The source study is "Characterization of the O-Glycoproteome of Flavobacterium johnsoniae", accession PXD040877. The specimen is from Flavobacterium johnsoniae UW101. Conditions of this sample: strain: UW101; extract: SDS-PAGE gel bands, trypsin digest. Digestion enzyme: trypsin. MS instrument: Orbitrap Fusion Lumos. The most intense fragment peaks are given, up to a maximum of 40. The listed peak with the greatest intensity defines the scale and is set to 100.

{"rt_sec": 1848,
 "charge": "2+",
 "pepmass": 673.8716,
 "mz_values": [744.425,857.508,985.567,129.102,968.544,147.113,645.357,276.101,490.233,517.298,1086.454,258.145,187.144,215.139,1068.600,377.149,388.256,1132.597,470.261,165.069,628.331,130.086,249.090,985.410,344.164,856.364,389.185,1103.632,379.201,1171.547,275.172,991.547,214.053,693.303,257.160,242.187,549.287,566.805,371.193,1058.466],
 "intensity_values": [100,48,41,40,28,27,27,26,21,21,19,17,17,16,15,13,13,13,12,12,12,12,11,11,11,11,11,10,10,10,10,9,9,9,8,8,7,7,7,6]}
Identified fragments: 147.113: y1 +K; 275.172: y2 +Q; 388.256: y3 +L; 517.298: y4 +E; 645.357: y5 +Q; 744.425: y6 +V; 857.508: y7 +I; 985.567: y8 +Q; 1132.597: y9 +M[Oxidation]; 566.805: y9^2+; 215.139: b2 +LT; 490.233: b4 +M[Oxidation]Q; 129.102: y1-H2O; 130.086: y1-NH3; 257.160: y2-H2O; 258.145: y2-NH3; 628.331: y5-NH3; 968.544: y8-NH3; 1068.600: y9-CH4SO; 344.164: b3-H2O; 187.144: a2; 249.090: int(TM[Oxidation]); 276.101: int(M[Oxidation]Q); 371.193: int(QEL); 377.149: int(TM[Oxidation]Q); 389.185: int(M[Oxidation]QI); 470.261: int(IVQE)
Best match: LTM[Oxidation]QIVQELQK
Assignment confidence: 99%
Other candidates: none found
Mods: oxidation on M3
Elemental formula: C58H103N15O19S
Theoretical neutral mass: 1345.7275 Da
Explained intensity: 82%
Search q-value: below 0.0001
From protein: GTP cyclohydrolase 1 (folE, A5FHM7)
Position in protein: 155-165
Organism: Flavobacterium johnsoniae
Order taken from the database: L1-T2